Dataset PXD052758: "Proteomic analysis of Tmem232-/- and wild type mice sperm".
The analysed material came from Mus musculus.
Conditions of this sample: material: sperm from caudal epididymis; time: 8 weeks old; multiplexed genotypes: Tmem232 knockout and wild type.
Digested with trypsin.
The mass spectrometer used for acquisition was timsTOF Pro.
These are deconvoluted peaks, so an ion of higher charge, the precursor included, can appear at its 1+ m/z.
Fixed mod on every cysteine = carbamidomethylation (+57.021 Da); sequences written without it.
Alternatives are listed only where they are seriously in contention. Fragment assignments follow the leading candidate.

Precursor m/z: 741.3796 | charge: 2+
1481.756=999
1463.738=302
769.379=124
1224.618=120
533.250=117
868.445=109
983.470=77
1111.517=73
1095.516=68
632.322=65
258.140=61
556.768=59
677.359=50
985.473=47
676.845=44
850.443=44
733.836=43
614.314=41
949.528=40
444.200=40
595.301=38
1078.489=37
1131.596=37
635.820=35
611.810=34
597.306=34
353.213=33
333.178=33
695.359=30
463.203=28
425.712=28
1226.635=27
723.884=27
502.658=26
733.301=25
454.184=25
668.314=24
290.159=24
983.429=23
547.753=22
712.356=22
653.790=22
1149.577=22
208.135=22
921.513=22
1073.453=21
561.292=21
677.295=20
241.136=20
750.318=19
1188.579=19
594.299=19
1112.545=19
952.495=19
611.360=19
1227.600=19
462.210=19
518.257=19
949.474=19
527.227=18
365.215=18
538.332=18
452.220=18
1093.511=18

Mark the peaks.
333.178 [y(3) +GEK], 533.250 [y(5) +AE], 632.322 [y(6) +V], 769.379 [y(7) +H], 868.445 [y(8) +V], 983.470 [y(9) +D], 1111.517 [y(10) +Q], 1224.618 [y(11) +L], 614.314 [b(5)], 850.443 [b(7) +VH], 949.528 [b(8) +V], 1149.577 [b(10) +AE], 444.200 [y(4)-18], 1093.511 [y(10)-18], 547.753 [y(10)-17^2], 353.213 [b(3)-18], 695.359 [b(6)-18], 1131.596 [b(10)-18], 1188.579 [b(11)-18], 595.301 [b(11)-17^2], 921.513 [a(8)], 1481.756 [parent]

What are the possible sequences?
  EKLQDVHVAEGEK - 99%